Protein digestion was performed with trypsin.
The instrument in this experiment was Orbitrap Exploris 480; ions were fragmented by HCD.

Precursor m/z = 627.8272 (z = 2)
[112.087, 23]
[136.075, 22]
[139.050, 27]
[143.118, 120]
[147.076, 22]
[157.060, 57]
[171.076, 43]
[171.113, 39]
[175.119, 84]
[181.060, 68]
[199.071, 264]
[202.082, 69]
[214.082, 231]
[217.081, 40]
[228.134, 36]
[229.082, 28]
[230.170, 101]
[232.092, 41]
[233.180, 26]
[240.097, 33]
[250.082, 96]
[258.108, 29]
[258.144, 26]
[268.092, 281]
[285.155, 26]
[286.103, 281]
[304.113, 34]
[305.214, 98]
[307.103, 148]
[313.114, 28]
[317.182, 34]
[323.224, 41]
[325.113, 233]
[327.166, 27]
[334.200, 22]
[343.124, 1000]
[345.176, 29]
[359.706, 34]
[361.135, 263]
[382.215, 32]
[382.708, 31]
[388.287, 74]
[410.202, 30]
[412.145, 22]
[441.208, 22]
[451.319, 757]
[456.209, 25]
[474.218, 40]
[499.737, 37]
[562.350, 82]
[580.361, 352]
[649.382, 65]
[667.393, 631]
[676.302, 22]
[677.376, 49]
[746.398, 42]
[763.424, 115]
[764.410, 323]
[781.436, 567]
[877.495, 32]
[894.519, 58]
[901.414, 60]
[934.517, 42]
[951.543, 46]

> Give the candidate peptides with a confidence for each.
(+42.01)-SSSGLNSEK(+304.21) - 99%

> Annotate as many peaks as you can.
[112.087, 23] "unassigned"
[136.075, 22] "unassigned"
[139.050, 27] "unassigned"
[143.118, 120] "int. GL-28"
[147.076, 22] "unassigned"
[157.060, 57] "unassigned"
[171.076, 43] "unassigned"
[171.113, 39] "int. GL"
[175.119, 84] "unassigned"
[181.060, 68] "unassigned"
[199.071, 264] "b2-18"
[202.082, 69] "int. NS"
[214.082, 231] "int. SSG-18"
[217.081, 40] "b2"
[228.134, 36] "int. LN"
[229.082, 28] "unassigned"
[230.170, 101] "unassigned"
[232.092, 41] "int. SSG"
[233.180, 26] "unassigned"
[240.097, 33] "unassigned"
[250.082, 96] "unassigned"
[258.108, 29] "unassigned"
[258.144, 26] "int. SGL"
[268.092, 281] "unassigned"
[285.155, 26] "int. GLN"
[286.103, 281] "b3-18"
[304.113, 34] "b3"
[305.214, 98] "whole tag"
[307.103, 148] "unassigned"
[313.114, 28] "unassigned"
[317.182, 34] "unassigned"
[323.224, 41] "unassigned"
[325.113, 233] "unassigned"
[327.166, 27] "unassigned"
[334.200, 22] "unassigned"
[343.124, 1000] "b4-18"
[345.176, 29] "int. SSGL"
[359.706, 34] "unassigned"
[361.135, 263] "b4"
[382.215, 32] "y4-18^2"
[382.708, 31] "y4-17^2"
[388.287, 74] "unassigned"
[410.202, 30] "unassigned"
[412.145, 22] "unassigned"
[441.208, 22] "unassigned"
[451.319, 757] "y1"
[456.209, 25] "b5-18"
[474.218, 40] "b5"
[499.737, 37] "unassigned"
[562.350, 82] "y2-18"
[580.361, 352] "y2"
[649.382, 65] "y3-18"
[667.393, 631] "y3"
[676.302, 22] "unassigned"
[677.376, 49] "unassigned"
[746.398, 42] "unassigned"
[763.424, 115] "y4-18"
[764.410, 323] "y4-17"
[781.436, 567] "y4"
[877.495, 32] "y5-17"
[894.519, 58] "y5"
[901.414, 60] "unassigned"
[934.517, 42] "y6-17"
[951.543, 46] "y6"

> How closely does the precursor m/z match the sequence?
Theory gives m/z 627.8285; the error is then -2.0 ppm.

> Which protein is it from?
Bleomycin hydrolase (BLMH, Q13867), residues 2 to 10.

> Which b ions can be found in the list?
b2, b3, b4 and b5.

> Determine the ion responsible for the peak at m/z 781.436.
The annotation at m/z 781.436 is y4, which stands for the last 4 residues (NSEK), charge 1+.